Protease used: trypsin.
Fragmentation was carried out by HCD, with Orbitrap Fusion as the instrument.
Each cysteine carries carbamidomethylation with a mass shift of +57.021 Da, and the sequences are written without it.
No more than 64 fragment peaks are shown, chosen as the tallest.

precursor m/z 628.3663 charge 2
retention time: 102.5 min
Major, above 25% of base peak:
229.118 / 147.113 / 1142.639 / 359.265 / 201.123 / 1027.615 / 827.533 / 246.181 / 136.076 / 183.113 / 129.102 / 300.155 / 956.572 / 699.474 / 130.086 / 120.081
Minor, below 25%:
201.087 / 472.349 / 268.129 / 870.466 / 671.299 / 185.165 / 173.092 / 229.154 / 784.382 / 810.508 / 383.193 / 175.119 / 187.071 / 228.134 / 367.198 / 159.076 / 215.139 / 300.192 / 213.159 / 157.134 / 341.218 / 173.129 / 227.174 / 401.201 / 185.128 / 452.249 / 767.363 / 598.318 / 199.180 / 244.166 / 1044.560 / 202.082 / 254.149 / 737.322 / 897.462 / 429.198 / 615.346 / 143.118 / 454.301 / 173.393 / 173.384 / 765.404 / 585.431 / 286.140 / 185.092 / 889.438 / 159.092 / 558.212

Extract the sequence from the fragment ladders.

Given a precursor m/z of 628.3663 and a charge of 2+, the neutral mass equals 1254.718 Da.

y ions read from the C-terminal end; the starting point is water plus a proton (19.018):
y1 147.113: +128.095 = K
y2 246.181: +99.068 = V
y3 359.265: +113.084 = L/I
y4 472.349: +113.084 = L/I
y5 585.431: +113.082 = L/I
y6 699.474: +114.043 = N
y? 1027.615: +328.141 = an unassigned stretch
y? 1142.639: +115.024 = D
MH+ - last y ion: 113.09 = L/I

Take a proton (1.007) as the start and read the b series from the N-terminus:
b2 229.118: +228.111 = a mass that would fit D + L/I, or E + V, or M + P
b? 671.299: +442.181 = an unassigned stretch
b? 784.382: +113.083 = L/I
b? 897.462: +113.080 = L/I
The last b ion falls 340.25 short of MH+ minus water, which corresponds to an unassigned stretch

Reading, N- to C-terminus: LD[gap 328.141]NLLLVK (unresolved stretches are given as masses). Leu and Ile weigh the same, so both are written L.

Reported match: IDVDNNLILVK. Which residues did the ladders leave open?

Gap 328.141 -> VDN (328.138)
Calculated mass 1254.718 Da; observed 1254.718 Da.

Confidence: 0.99
Identified fragments:
y1-H2O	129.102
y1-NH3	130.086
y1	147.113
int. LV-CO	185.165
int. LI-CO	199.180
a2	201.123
int. LV	213.159
int. LI	227.174
int. NL	228.134
b2	229.118
y2-NH3	229.154
y2	246.181
a3	300.192
int. NLI	341.218
y3	359.265
int. NLIL	454.301
y4	472.349
y5	585.431
b6	671.299
y6	699.474
b7-NH3	767.363
b7	784.382
b8	897.462
y9	1027.615
y10	1142.639